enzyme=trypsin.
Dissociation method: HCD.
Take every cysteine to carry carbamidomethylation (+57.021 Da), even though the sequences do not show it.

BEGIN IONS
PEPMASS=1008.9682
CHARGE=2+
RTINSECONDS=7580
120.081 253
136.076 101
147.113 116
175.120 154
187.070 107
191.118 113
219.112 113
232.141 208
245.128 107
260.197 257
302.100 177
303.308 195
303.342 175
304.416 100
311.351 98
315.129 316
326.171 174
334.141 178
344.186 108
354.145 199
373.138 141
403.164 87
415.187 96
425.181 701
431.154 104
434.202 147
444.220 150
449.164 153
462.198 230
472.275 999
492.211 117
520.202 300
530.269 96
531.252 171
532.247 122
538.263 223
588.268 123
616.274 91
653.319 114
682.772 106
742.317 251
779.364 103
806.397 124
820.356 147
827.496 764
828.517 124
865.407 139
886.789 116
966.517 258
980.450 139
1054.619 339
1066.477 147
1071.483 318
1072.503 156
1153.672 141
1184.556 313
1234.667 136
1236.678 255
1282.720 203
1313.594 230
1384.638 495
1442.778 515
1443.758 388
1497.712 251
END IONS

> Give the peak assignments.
[(147.113, "y1"), (742.317, "y6"), (1071.483, "y9"), (1184.556, "y10"), (1313.594, "y11"), (1384.638, "y12"), (1497.712, "y13"), (219.112, "b2"), (334.141, "b3"), (449.164, "b4"), (520.202, "b5"), (431.154, "b4-H2O"), (191.118, "a2"), (120.081, "immonium F"), (136.076, "immonium Y")]

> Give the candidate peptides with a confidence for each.
AFDDAIAELDTLSEESYK (confidence 99%)

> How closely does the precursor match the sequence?
Expected m/z 1008.9678; deviation +0.3 ppm.

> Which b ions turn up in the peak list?
b2, b3, b4 and b5.